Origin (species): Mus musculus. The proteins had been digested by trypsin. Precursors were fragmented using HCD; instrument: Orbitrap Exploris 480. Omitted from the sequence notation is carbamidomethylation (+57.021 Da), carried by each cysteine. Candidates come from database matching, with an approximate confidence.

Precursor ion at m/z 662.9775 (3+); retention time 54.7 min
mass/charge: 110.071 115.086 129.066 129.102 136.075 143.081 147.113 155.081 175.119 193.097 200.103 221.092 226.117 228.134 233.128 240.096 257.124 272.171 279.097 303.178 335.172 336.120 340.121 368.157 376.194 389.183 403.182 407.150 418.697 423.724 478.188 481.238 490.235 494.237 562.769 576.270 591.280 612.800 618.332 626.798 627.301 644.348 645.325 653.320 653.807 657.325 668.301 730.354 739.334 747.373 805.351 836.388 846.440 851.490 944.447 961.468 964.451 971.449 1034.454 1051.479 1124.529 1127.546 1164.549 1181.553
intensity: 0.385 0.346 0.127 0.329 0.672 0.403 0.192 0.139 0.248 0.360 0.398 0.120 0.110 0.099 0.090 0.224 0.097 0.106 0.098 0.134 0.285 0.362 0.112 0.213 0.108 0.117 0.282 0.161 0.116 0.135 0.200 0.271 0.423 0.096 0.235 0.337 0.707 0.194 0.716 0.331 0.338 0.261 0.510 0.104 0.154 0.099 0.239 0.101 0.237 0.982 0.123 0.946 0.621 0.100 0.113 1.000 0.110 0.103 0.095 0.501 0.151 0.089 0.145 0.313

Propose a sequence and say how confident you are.
- QQQVSDHISQPYGSEQR (99%)

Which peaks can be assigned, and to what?
175.119  y1
303.178  y2
576.270  y5
739.334  y6
836.388  y7
418.697  y7^2
964.451  y8
1051.479  y9
1164.549  y10
257.124  b2
1034.454  y9-17
240.096  b2-17
368.157  b3-17
668.301  b6-18
805.351  b7-18
403.182  b7-18^2
389.183  int. QPY
110.071  imm H
136.075  imm Y

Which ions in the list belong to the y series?
y1, y2, y5, y6, y7, y8, y9 and y10.

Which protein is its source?
Interleukin-6 receptor subunit beta (Il6st, Q00560), residues 848 to 864.

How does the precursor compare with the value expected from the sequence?
Error -4.3 ppm vs. calculated m/z 662.9803.

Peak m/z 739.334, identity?
Peak m/z 739.334 -> y6: the last 6 residues (YGSEQR), charge 1+.